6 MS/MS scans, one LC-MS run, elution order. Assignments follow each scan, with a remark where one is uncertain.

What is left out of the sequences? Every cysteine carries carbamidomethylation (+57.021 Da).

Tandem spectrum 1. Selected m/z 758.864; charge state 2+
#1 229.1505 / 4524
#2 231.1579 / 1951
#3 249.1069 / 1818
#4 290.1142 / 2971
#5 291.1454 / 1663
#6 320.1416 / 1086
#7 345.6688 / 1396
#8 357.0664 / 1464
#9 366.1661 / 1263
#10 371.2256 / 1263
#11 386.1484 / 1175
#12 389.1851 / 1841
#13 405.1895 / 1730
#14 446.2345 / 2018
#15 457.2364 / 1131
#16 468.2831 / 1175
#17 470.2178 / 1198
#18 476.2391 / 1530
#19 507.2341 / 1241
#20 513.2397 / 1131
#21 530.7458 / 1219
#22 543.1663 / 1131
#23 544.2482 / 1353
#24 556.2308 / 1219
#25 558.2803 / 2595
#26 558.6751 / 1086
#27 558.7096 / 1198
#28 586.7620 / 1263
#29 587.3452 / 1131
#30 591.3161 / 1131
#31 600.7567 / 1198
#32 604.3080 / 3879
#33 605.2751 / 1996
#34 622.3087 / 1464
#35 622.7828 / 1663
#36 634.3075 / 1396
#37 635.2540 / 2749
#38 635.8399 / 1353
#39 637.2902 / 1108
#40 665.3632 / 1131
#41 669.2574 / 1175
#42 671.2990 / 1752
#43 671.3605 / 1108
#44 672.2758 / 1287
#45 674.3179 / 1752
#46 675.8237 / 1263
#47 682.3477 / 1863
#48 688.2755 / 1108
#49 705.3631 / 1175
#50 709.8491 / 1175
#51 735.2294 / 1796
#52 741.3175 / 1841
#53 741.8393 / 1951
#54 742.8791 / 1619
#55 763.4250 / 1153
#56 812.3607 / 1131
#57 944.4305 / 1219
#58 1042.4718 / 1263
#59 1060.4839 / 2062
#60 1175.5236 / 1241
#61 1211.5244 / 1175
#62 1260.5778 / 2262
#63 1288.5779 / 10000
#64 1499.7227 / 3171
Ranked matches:
  GMTVAAHGSTFGGNPL	75%
Matched peaks:
#1 229.1505 / 4524 "y2+"
#2 231.1579 / 1951 "n/a"
#3 249.1069 / 1818 "n/a"
#4 290.1142 / 2971 "b3+"
#5 291.1454 / 1663 "n/a"
#6 320.1416 / 1086 "n/a"
#7 345.6688 / 1396 "n/a"
#8 357.0664 / 1464 "n/a"
#9 366.1661 / 1263 "n/a"
#10 371.2256 / 1263 "n/a"
#11 386.1484 / 1175 "n/a"
#12 389.1851 / 1841 "b4+"
#13 405.1895 / 1730 "n/a"
#14 446.2345 / 2018 "n/a"
#15 457.2364 / 1131 "y5+"
#16 468.2831 / 1175 "n/a"
#17 470.2178 / 1198 "n/a"
#18 476.2391 / 1530 "n/a"
#19 507.2341 / 1241 "n/a"
#20 513.2397 / 1131 "b6-H2O+"
#21 530.7458 / 1219 "b11++"
#22 543.1663 / 1131 "n/a"
#23 544.2482 / 1353 "n/a"
#24 556.2308 / 1219 "n/a"
#25 558.2803 / 2595 "n/a"
#26 558.6751 / 1086 "n/a"
#27 558.7096 / 1198 "n/a"
#28 586.7620 / 1263 "n/a"
#29 587.3452 / 1131 "n/a"
#30 591.3161 / 1131 "n/a"
#31 600.7567 / 1198 "n/a"
#32 604.3080 / 3879 "y6+"
#33 605.2751 / 1996 "n/a"
#34 622.3087 / 1464 "n/a"
#35 622.7828 / 1663 "n/a"
#36 634.3075 / 1396 "n/a"
#37 635.2540 / 2749 "n/a"
#38 635.8399 / 1353 "n/a"
#39 637.2902 / 1108 "n/a"
#40 665.3632 / 1131 "n/a"
#41 669.2574 / 1175 "n/a"
#42 671.2990 / 1752 "n/a"
#43 671.3605 / 1108 "n/a"
#44 672.2758 / 1287 "n/a"
#45 674.3179 / 1752 "n/a"
#46 675.8237 / 1263 "n/a"
#47 682.3477 / 1863 "n/a"
#48 688.2755 / 1108 "n/a"
#49 705.3631 / 1175 "y7+"
#50 709.8491 / 1175 "n/a"
#51 735.2294 / 1796 "n/a"
#52 741.3175 / 1841 "n/a"
#53 741.8393 / 1951 "n/a"
#54 742.8791 / 1619 "n/a"
#55 763.4250 / 1153 "n/a"
#56 812.3607 / 1131 "b9+"
#57 944.4305 / 1219 "n/a"
#58 1042.4718 / 1263 "b11-H2O+"
#59 1060.4839 / 2062 "b11+"
#60 1175.5236 / 1241 "n/a"
#61 1211.5244 / 1175 "n/a"
#62 1260.5778 / 2262 "a14+"
#63 1288.5779 / 10000 "b14+"
#64 1499.7227 / 3171 "n/a"

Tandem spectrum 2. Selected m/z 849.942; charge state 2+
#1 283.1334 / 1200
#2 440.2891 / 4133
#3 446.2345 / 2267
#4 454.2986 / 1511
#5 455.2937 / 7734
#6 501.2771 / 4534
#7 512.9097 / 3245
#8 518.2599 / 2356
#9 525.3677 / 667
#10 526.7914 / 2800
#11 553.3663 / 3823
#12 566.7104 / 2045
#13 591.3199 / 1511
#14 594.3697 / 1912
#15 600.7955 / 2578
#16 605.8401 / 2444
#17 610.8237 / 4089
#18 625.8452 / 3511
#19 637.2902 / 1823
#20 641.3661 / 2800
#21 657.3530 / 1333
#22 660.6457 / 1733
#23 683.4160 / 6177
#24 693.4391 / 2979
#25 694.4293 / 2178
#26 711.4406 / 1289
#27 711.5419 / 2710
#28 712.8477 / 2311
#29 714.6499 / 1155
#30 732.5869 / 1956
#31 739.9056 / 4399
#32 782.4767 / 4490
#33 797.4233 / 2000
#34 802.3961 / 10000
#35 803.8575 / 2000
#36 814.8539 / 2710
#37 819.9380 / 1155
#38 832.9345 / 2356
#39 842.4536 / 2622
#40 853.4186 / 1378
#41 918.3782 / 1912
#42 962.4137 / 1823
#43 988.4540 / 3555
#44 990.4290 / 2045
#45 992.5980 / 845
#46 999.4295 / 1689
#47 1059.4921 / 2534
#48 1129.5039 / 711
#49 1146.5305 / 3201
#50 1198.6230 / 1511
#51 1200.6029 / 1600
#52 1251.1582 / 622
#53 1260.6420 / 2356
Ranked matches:
  GAILVVSAADGPM(+15.99)PQTR	85%
Calculated monoisotopic mass: 1697.8771 Da | Bond coverage: 7 of 16 | Termini: one end was not made by the enzyme
Matched peaks:
#1 283.1334 / 1200 "n/a"
#2 440.2891 / 4133 "n/a"
#3 446.2345 / 2267 "n/a"
#4 454.2986 / 1511 "b5+"
#5 455.2937 / 7734 "n/a"
#6 501.2771 / 4534 "y4+"
#7 512.9097 / 3245 "n/a"
#8 518.2599 / 2356 "n/a"
#9 525.3677 / 667 "n/a"
#10 526.7914 / 2800 "n/a"
#11 553.3663 / 3823 "b6+"
#12 566.7104 / 2045 "n/a"
#13 591.3199 / 1511 "n/a"
#14 594.3697 / 1912 "n/a"
#15 600.7955 / 2578 "n/a"
#16 605.8401 / 2444 "n/a"
#17 610.8237 / 4089 "n/a"
#18 625.8452 / 3511 "n/a"
#19 637.2902 / 1823 "n/a"
#20 641.3661 / 2800 "n/a"
#21 657.3530 / 1333 "n/a"
#22 660.6457 / 1733 "n/a"
#23 683.4160 / 6177 "n/a"
#24 693.4391 / 2979 "b8-H2O+"
#25 694.4293 / 2178 "n/a"
#26 711.4406 / 1289 "b8+"
#27 711.5419 / 2710 "n/a"
#28 712.8477 / 2311 "n/a"
#29 714.6499 / 1155 "n/a"
#30 732.5869 / 1956 "n/a"
#31 739.9056 / 4399 "n/a"
#32 782.4767 / 4490 "b9+"
#33 797.4233 / 2000 "n/a"
#34 802.3961 / 10000 "y7+"
#35 803.8575 / 2000 "n/a"
#36 814.8539 / 2710 "n/a"
#37 819.9380 / 1155 "n/a"
#38 832.9345 / 2356 "n/a"
#39 842.4536 / 2622 "n/a"
#40 853.4186 / 1378 "y8-CH4SO+"
#41 918.3782 / 1912 "n/a"
#42 962.4137 / 1823 "n/a"
#43 988.4540 / 3555 "y9+"
#44 990.4290 / 2045 "n/a"
#45 992.5980 / 845 "n/a"
#46 999.4295 / 1689 "n/a"
#47 1059.4921 / 2534 "y10+"
#48 1129.5039 / 711 "y11-NH3+"
#49 1146.5305 / 3201 "y11+"
#50 1198.6230 / 1511 "b13+"
#51 1200.6029 / 1600 "n/a"
#52 1251.1582 / 622 "n/a"
#53 1260.6420 / 2356 "n/a"

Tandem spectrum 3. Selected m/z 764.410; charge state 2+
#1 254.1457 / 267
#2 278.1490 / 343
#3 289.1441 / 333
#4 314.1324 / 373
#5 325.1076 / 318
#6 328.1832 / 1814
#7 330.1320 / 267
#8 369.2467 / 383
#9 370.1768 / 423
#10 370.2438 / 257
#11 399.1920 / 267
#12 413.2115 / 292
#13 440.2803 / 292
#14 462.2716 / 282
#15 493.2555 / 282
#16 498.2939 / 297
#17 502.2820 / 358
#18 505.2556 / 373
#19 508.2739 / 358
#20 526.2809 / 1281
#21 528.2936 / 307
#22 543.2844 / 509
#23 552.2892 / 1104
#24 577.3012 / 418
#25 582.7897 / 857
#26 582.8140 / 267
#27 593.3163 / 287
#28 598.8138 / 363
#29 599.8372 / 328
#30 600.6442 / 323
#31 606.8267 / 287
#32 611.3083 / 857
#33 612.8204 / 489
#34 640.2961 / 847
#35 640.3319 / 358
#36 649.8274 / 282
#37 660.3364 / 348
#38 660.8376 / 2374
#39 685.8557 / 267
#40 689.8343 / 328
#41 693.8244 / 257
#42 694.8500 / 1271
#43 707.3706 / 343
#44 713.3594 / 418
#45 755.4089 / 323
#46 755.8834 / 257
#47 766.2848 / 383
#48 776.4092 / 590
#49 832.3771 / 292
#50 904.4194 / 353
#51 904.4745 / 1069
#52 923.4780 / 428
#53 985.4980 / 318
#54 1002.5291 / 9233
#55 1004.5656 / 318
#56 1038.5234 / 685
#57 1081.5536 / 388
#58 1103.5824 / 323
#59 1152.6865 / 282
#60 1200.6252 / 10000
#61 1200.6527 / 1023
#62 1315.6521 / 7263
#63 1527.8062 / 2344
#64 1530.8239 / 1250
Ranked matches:
  IVDPTPQTVDALMK	99%
Calculated monoisotopic mass: 1526.8014 Da | Bond coverage: 7 of 13 | Termini: one end was not made by the enzyme
Matched peaks:
#1 254.1457 / 267 "n/a"
#2 278.1490 / 343 "y2+"
#3 289.1441 / 333 "n/a"
#4 314.1324 / 373 "int(DPT)"
#5 325.1076 / 318 "n/a"
#6 328.1832 / 1814 "b3+"
#7 330.1320 / 267 "n/a"
#8 369.2467 / 383 "n/a"
#9 370.1768 / 423 "n/a"
#10 370.2438 / 257 "n/a"
#11 399.1920 / 267 "n/a"
#12 413.2115 / 292 "n/a"
#13 440.2803 / 292 "n/a"
#14 462.2716 / 282 "y4+"
#15 493.2555 / 282 "y9-NH3++"
#16 498.2939 / 297 "a5+"
#17 502.2820 / 358 "n/a"
#18 505.2556 / 373 "n/a"
#19 508.2739 / 358 "b5-H2O+"
#20 526.2809 / 1281 "b5+"
#21 528.2936 / 307 "n/a"
#22 543.2844 / 509 "y10-H2O++"
#23 552.2892 / 1104 "y10++"
#24 577.3012 / 418 "y5+"
#25 582.7897 / 857 "n/a"
#26 582.8140 / 267 "n/a"
#27 593.3163 / 287 "n/a"
#28 598.8138 / 363 "n/a"
#29 599.8372 / 328 "n/a"
#30 600.6442 / 323 "n/a"
#31 606.8267 / 287 "n/a"
#32 611.3083 / 857 "n/a"
#33 612.8204 / 489 "n/a"
#34 640.2961 / 847 "n/a"
#35 640.3319 / 358 "n/a"
#36 649.8274 / 282 "y12-NH3++"
#37 660.3364 / 348 "n/a"
#38 660.8376 / 2374 "n/a"
#39 685.8557 / 267 "n/a"
#40 689.8343 / 328 "n/a"
#41 693.8244 / 257 "n/a"
#42 694.8500 / 1271 "n/a"
#43 707.3706 / 343 "n/a"
#44 713.3594 / 418 "n/a"
#45 755.4089 / 323 "precursor-H2O++"
#46 755.8834 / 257 "precursor-NH3++"
#47 766.2848 / 383 "n/a"
#48 776.4092 / 590 "n/a"
#49 832.3771 / 292 "n/a"
#50 904.4194 / 353 "n/a"
#51 904.4745 / 1069 "n/a"
#52 923.4780 / 428 "n/a"
#53 985.4980 / 318 "y9-NH3+"
#54 1002.5291 / 9233 "y9+"
#55 1004.5656 / 318 "n/a"
#56 1038.5234 / 685 "n/a"
#57 1081.5536 / 388 "n/a"
#58 1103.5824 / 323 "y10+"
#59 1152.6865 / 282 "n/a"
#60 1200.6252 / 10000 "y11+"
#61 1200.6527 / 1023 "n/a"
#62 1315.6521 / 7263 "y12+"
#63 1527.8062 / 2344 "precursor+"
#64 1530.8239 / 1250 "n/a"

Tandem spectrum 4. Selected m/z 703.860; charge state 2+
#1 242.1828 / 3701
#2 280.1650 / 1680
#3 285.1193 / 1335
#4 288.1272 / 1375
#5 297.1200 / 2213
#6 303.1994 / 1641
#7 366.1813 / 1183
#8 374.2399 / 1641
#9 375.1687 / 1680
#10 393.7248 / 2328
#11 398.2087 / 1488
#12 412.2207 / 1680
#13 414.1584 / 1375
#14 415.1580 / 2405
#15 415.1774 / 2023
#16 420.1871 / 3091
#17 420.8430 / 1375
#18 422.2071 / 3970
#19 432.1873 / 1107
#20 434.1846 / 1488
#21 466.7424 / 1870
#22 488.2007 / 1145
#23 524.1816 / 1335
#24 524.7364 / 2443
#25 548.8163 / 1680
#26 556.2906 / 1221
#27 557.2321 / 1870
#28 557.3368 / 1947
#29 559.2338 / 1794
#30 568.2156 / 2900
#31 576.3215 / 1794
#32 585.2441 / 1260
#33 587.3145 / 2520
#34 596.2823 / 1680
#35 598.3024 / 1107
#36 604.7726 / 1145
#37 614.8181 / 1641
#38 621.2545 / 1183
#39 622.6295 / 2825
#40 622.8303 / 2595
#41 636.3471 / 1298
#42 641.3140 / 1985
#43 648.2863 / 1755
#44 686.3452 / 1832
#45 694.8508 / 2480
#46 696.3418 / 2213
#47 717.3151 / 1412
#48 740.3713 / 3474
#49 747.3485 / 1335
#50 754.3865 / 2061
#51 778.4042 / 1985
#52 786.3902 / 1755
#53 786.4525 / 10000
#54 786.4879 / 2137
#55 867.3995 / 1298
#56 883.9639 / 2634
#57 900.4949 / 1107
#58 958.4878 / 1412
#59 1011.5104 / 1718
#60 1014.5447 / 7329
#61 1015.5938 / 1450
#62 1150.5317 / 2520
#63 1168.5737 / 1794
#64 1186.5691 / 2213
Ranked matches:
  GSTFGGNPLAMAVGK	85%
Calculated monoisotopic mass: 1405.7024 Da | Bond coverage: 6 of 14 | Termini: one end was not made by the enzyme
Matched peaks:
#1 242.1828 / 3701 "n/a"
#2 280.1650 / 1680 "n/a"
#3 285.1193 / 1335 "n/a"
#4 288.1272 / 1375 "n/a"
#5 297.1200 / 2213 "n/a"
#6 303.1994 / 1641 "y3+"
#7 366.1813 / 1183 "n/a"
#8 374.2399 / 1641 "y4+"
#9 375.1687 / 1680 "b4-H2O+"
#10 393.7248 / 2328 "y8++"
#11 398.2087 / 1488 "n/a"
#12 412.2207 / 1680 "n/a"
#13 414.1584 / 1375 "n/a"
#14 415.1580 / 2405 "n/a"
#15 415.1774 / 2023 "n/a"
#16 420.1871 / 3091 "n/a"
#17 420.8430 / 1375 "n/a"
#18 422.2071 / 3970 "n/a"
#19 432.1873 / 1107 "b5-H2O+"
#20 434.1846 / 1488 "n/a"
#21 466.7424 / 1870 "n/a"
#22 488.2007 / 1145 "n/a"
#23 524.1816 / 1335 "n/a"
#24 524.7364 / 2443 "n/a"
#25 548.8163 / 1680 "n/a"
#26 556.2906 / 1221 "n/a"
#27 557.2321 / 1870 "n/a"
#28 557.3368 / 1947 "n/a"
#29 559.2338 / 1794 "n/a"
#30 568.2156 / 2900 "n/a"
#31 576.3215 / 1794 "y6+"
#32 585.2441 / 1260 "n/a"
#33 587.3145 / 2520 "n/a"
#34 596.2823 / 1680 "n/a"
#35 598.3024 / 1107 "n/a"
#36 604.7726 / 1145 "n/a"
#37 614.8181 / 1641 "n/a"
#38 621.2545 / 1183 "b7+"
#39 622.6295 / 2825 "n/a"
#40 622.8303 / 2595 "y13-H2O++"
#41 636.3471 / 1298 "n/a"
#42 641.3140 / 1985 "n/a"
#43 648.2863 / 1755 "n/a"
#44 686.3452 / 1832 "n/a"
#45 694.8508 / 2480 "precursor-H2O++"
#46 696.3418 / 2213 "n/a"
#47 717.3151 / 1412 "n/a"
#48 740.3713 / 3474 "n/a"
#49 747.3485 / 1335 "n/a"
#50 754.3865 / 2061 "n/a"
#51 778.4042 / 1985 "n/a"
#52 786.3902 / 1755 "n/a"
#53 786.4525 / 10000 "y8+"
#54 786.4879 / 2137 "n/a"
#55 867.3995 / 1298 "n/a"
#56 883.9639 / 2634 "n/a"
#57 900.4949 / 1107 "y9+"
#58 958.4878 / 1412 "n/a"
#59 1011.5104 / 1718 "n/a"
#60 1014.5447 / 7329 "y11+"
#61 1015.5938 / 1450 "n/a"
#62 1150.5317 / 2520 "n/a"
#63 1168.5737 / 1794 "n/a"
#64 1186.5691 / 2213 "b13-NH3+"

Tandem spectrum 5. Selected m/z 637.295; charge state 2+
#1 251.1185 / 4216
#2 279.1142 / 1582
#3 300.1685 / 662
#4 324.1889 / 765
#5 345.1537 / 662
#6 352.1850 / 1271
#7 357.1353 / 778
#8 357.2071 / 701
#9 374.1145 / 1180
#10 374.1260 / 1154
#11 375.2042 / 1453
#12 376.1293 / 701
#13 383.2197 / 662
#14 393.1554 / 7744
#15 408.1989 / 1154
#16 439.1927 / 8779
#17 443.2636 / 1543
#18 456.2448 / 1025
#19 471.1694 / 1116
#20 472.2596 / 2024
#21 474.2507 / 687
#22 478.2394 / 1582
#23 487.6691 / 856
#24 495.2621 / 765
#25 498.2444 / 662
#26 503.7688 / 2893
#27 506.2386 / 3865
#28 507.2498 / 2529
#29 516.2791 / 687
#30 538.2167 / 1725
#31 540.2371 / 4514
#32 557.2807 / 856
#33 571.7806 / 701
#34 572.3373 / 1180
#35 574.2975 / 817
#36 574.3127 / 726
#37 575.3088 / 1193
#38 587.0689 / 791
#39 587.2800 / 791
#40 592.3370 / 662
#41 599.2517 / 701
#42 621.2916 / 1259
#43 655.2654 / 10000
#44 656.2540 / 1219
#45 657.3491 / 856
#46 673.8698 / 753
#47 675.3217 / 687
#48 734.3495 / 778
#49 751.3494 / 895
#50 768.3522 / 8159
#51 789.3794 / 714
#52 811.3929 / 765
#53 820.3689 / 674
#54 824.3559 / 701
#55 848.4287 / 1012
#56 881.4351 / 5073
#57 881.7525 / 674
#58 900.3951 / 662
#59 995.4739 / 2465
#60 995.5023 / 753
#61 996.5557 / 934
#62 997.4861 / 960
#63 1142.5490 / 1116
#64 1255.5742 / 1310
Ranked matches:
  MFNLLDTPGHE	99%
Calculated monoisotopic mass: 1272.5809 Da | Bond coverage: 7 of 10 | Termini: one end was not made by the enzyme
Matched peaks:
#1 251.1185 / 4216 "a2+"
#2 279.1142 / 1582 "b2+"
#3 300.1685 / 662 "n/a"
#4 324.1889 / 765 "n/a"
#5 345.1537 / 662 "n/a"
#6 352.1850 / 1271 "n/a"
#7 357.1353 / 778 "n/a"
#8 357.2071 / 701 "n/a"
#9 374.1145 / 1180 "n/a"
#10 374.1260 / 1154 "n/a"
#11 375.2042 / 1453 "int(FNL)"
#12 376.1293 / 701 "b3-NH3+"
#13 383.2197 / 662 "n/a"
#14 393.1554 / 7744 "b3+"
#15 408.1989 / 1154 "n/a"
#16 439.1927 / 8779 "y4+"
#17 443.2636 / 1543 "n/a"
#18 456.2448 / 1025 "int(NLLD)"
#19 471.1694 / 1116 "n/a"
#20 472.2596 / 2024 "n/a"
#21 474.2507 / 687 "n/a"
#22 478.2394 / 1582 "n/a"
#23 487.6691 / 856 "n/a"
#24 495.2621 / 765 "n/a"
#25 498.2444 / 662 "y9++"
#26 503.7688 / 2893 "n/a"
#27 506.2386 / 3865 "b4+"
#28 507.2498 / 2529 "n/a"
#29 516.2791 / 687 "n/a"
#30 538.2167 / 1725 "n/a"
#31 540.2371 / 4514 "y5+"
#32 557.2807 / 856 "n/a"
#33 571.7806 / 701 "y10++"
#34 572.3373 / 1180 "n/a"
#35 574.2975 / 817 "n/a"
#36 574.3127 / 726 "n/a"
#37 575.3088 / 1193 "n/a"
#38 587.0689 / 791 "n/a"
#39 587.2800 / 791 "n/a"
#40 592.3370 / 662 "n/a"
#41 599.2517 / 701 "n/a"
#42 621.2916 / 1259 "n/a"
#43 655.2654 / 10000 "y6+"
#44 656.2540 / 1219 "n/a"
#45 657.3491 / 856 "n/a"
#46 673.8698 / 753 "n/a"
#47 675.3217 / 687 "n/a"
#48 734.3495 / 778 "b6+"
#49 751.3494 / 895 "n/a"
#50 768.3522 / 8159 "y7+"
#51 789.3794 / 714 "n/a"
#52 811.3929 / 765 "n/a"
#53 820.3689 / 674 "n/a"
#54 824.3559 / 701 "n/a"
#55 848.4287 / 1012 "n/a"
#56 881.4351 / 5073 "y8+"
#57 881.7525 / 674 "n/a"
#58 900.3951 / 662 "n/a"
#59 995.4739 / 2465 "y9+"
#60 995.5023 / 753 "n/a"
#61 996.5557 / 934 "n/a"
#62 997.4861 / 960 "n/a"
#63 1142.5490 / 1116 "y10+"
#64 1255.5742 / 1310 "n/a"

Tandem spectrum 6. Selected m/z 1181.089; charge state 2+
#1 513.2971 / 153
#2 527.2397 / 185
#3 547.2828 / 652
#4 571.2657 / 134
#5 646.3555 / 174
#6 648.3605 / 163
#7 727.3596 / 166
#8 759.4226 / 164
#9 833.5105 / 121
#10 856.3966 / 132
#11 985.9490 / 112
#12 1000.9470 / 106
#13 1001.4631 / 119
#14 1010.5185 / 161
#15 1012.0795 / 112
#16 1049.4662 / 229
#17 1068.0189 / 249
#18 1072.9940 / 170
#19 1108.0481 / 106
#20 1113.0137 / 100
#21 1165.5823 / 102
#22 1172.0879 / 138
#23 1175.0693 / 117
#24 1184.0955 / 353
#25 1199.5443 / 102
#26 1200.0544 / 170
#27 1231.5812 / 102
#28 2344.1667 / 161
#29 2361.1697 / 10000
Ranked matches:
  LNDPSSIQ(+0.98)GGFNSGNLLVGDISR	50%
  LNDPSSIQGGFNSGNLLVGDISR as its M+1 isotope	30%
The 1 Da shift has two readings: isotope or deamidation.
Matched peaks (best match):
#1 513.2971 / 153 "n/a"
#2 527.2397 / 185 "b5+"
#3 547.2828 / 652 "y5+"
#4 571.2657 / 134 "n/a"
#5 646.3555 / 174 "y6+"
#6 648.3605 / 163 "n/a"
#7 727.3596 / 166 "b7+"
#8 759.4226 / 164 "y7+"
#9 833.5105 / 121 "n/a"
#10 856.3966 / 132 "b8+"
#11 985.9490 / 112 "n/a"
#12 1000.9470 / 106 "n/a"
#13 1001.4631 / 119 "n/a"
#14 1010.5185 / 161 "n/a"
#15 1012.0795 / 112 "n/a"
#16 1049.4662 / 229 "n/a"
#17 1068.0189 / 249 "n/a"
#18 1072.9940 / 170 "n/a"
#19 1108.0481 / 106 "n/a"
#20 1113.0137 / 100 "n/a"
#21 1165.5823 / 102 "n/a"
#22 1172.0879 / 138 "precursor-H2O++"
#23 1175.0693 / 117 "n/a"
#24 1184.0955 / 353 "n/a"
#25 1199.5443 / 102 "n/a"
#26 1200.0544 / 170 "n/a"
#27 1231.5812 / 102 "b12+"
#28 2344.1667 / 161 "n/a"
#29 2361.1697 / 10000 "precursor+"

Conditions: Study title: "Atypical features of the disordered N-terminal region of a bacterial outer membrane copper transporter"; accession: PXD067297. Sample species: Caulobacter vibrioides NA1000. Sample conditions: strain: NA1000; medium: PYE. Proteins were digested with trypsin. The mass spectrometer used for acquisition was timsTOF Pro.